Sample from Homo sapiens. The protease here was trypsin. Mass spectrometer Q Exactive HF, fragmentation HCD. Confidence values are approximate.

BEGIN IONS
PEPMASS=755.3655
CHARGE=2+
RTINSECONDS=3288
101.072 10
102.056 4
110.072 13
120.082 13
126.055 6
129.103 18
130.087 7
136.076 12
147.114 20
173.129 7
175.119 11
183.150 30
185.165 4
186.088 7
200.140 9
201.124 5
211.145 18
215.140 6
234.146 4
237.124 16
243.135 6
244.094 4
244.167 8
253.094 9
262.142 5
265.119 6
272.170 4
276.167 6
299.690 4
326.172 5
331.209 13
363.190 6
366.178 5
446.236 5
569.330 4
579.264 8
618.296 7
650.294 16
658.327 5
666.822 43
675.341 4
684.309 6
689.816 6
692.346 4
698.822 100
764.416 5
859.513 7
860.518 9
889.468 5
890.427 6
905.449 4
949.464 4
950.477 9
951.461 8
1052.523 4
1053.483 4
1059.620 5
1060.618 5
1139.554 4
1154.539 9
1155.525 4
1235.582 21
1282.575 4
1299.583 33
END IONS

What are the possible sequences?
IPPSEM[Oxidation]FLSETDK (prob. 0.99)

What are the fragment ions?
E immonium = 102.056 | F immonium = 120.082 | y1-H2O = 129.103 | y1-NH3 = 130.087 | y1 = 147.114 | int LS-CO = 173.129 | a2 = 183.150 | int LS = 201.124 | b2 = 211.145 | y2 = 262.142 | y3 = 363.190 | y5 = 579.264 | y11-CH4SO^2+ = 618.296 | y11^2+ = 650.294 | y12-CH4SO^2+ = 666.822 | y12-H2O^2+ = 689.816 | y6 = 692.346 | y12^2+ = 698.822 | y11-CH4SO = 1235.582 | y11 = 1299.583

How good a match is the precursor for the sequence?
Calc. m/z 755.3607, error +6.3 ppm.

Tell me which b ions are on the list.
b2.

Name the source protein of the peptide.
Cysteine--tRNA ligase, cytoplasmic (CARS1, P49589), residues 685 to 697.